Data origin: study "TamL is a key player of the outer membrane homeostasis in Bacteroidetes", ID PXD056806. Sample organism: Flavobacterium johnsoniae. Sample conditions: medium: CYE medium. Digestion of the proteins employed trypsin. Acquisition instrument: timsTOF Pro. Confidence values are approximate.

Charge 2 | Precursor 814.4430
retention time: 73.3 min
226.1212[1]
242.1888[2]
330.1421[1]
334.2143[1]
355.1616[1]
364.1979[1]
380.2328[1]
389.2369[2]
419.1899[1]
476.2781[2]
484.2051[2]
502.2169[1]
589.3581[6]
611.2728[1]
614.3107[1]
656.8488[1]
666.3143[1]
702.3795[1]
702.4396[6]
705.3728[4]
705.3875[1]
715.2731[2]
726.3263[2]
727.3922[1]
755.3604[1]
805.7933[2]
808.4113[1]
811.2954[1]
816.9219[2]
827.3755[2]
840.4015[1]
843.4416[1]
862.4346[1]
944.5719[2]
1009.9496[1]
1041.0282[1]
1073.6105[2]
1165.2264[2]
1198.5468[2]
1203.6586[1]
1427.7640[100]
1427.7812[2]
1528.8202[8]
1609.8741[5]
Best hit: VTPQEEELLLSELK (0.99)
PTMs: none; Elemental formula: C72H122N16O26; Mass error: -0.1 ppm; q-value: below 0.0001; Precursor neutral mass: 1626.871 Da
Peak labels: {"internal PQ": 226.1212, "y2-H2O": 242.1888, "internal PQE": 355.1616, "y3": 389.2369, "y4": 476.2781, "internal PQEE": 484.2051, "y5": 589.3581, "y11-H2O++": 656.8488, "b6-H2O": 666.3143, "y6": 702.4396, "y12-H2O++": 705.3728, "y8": 944.5719, "y9": 1073.6105, "y12": 1427.7640, "y13": 1528.8202}